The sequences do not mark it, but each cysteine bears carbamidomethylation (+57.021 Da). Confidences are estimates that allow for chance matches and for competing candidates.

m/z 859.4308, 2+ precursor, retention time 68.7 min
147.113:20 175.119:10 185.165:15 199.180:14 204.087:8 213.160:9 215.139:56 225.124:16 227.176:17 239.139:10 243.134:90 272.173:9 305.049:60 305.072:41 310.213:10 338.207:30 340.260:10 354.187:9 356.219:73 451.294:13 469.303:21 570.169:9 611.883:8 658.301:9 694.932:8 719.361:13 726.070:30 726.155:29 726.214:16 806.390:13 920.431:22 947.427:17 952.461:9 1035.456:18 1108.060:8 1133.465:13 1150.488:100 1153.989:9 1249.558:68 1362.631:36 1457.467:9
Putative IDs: {"EIILVDDNSSNEELK": "almost certain"}
PTMs: none | Chemical formula: C72H120N18O30 | Monoisotopic mass: 1716.8418 Da | Error: +3.1 ppm | Matched intensity: 68% | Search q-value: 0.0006 | Protein match: Polypeptide N-acetylgalactosaminyltransferase 18 (Galnt18, Q8K1B9) | Species: Mus musculus | Order taken from the database: E1-I2, S10-L14
Marked peaks:
y1	147.113
LV-CO internal	185.165
II-CO internal	199.180
LV internal	213.160
a2	215.139
b2-H2O	225.124
II internal	227.176
b2	243.134
b3-H2O	338.207
IIL internal	340.260
b3	356.219
b4-H2O	451.294
b4	469.303
y6	719.361
y7	806.390
y8	920.431
y9	1035.456
y10-NH3	1133.465
y10	1150.488
y11	1249.558
y12	1362.631

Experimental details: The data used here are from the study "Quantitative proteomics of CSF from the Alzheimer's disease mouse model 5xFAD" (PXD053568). Sampled organism(s): Mus musculus. Recorded for this sample: material: cerebrospinal fluid. Digestion protease: trypsin. Instrument used: Q Exactive HF. Fragmentation used: HCD.